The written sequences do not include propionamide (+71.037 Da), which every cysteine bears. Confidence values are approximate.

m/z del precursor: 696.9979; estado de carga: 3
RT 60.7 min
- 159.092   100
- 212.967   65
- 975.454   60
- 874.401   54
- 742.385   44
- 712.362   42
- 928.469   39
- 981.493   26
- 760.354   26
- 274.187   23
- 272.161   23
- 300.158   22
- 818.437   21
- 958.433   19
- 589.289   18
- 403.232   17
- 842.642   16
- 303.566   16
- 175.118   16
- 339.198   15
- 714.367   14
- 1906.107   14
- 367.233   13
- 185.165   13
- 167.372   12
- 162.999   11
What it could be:
1) KPSNPAFWWTNGNGEEVR - confident, 99%
PTMs: none | Calculated mass: 2087.9813 Da | Explained intensity: 56% | From protein: medium-chain acyl-CoA ligase (ACSM3, F1MES1) | Position in protein: 77-94 | Neutral mass: 2087.972 Da | Residues the ladder does not order: K1-F7, G12-N13, G14-E15
Fragment annotation:
immonium W 159.092
y1 175.118
y2 274.187
y3 403.232
y5 589.289
b7 742.385
y7 760.354
y8 874.401
b8 928.469
y9-NH3 958.433
y9 975.454

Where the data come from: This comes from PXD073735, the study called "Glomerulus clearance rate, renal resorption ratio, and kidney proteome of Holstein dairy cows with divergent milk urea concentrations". Organism(s): Bos taurus. Recorded for this sample: strain: German Holstein; material: kidney cortex and medulla; medium: total mixed ration, 15% crude protein. Protease: trypsin. Which instrument? Q Exactive HF.